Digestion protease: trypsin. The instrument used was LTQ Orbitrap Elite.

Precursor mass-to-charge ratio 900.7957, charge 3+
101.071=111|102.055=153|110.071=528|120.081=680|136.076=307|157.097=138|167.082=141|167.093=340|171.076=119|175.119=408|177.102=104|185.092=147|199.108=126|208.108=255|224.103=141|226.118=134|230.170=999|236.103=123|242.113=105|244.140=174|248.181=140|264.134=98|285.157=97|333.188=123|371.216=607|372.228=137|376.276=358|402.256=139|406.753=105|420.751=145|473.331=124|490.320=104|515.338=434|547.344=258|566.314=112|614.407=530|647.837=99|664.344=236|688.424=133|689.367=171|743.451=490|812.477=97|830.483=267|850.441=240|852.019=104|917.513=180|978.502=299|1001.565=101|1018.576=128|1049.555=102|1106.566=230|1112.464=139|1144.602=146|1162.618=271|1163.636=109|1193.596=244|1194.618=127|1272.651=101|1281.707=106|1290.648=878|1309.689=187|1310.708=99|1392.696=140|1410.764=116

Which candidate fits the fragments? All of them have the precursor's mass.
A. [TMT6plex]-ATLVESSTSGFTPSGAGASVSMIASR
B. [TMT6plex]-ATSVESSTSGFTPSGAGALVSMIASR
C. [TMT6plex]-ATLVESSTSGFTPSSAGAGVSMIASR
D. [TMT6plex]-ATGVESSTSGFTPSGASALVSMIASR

Choose A, [TMT6plex]-ATLVESSTSGFTPSGAGASVSMIASR. Matching b and y ions: 18 for A, 5 for B, 15 for C and 6 for D.

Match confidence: 99%
Labelled peaks: [(230.170, "intact tag"), (1290.648, "y14"), (120.081, "F immonium"), (614.407, "b4"), (743.451, "b5"), (515.338, "b3"), (175.119, "y1"), (978.502, "y10"), (1162.618, "b10"), (830.483, "b6"), (1193.596, "y13"), (850.441, "y8"), (664.344, "y6"), (1106.566, "y12"), (1309.689, "b11"), (917.513, "b7"), (244.140, "y2-H2O"), (102.055, "E immonium"), (185.092, "int(PS)"), (1144.602, "b10-H2O"), (167.082, "int(PS-H2O)"), (224.103, "int(PSG-H2O)"), (402.256, "b2"), (157.097, "int(PS-CO)"), (1018.576, "b8"), (199.108, "int(TP)"), (333.188, "y3"), (242.113, "int(PSG)"), (1049.555, "y11"), (1272.651, "y14-H2O"), (812.477, "b6-H2O")]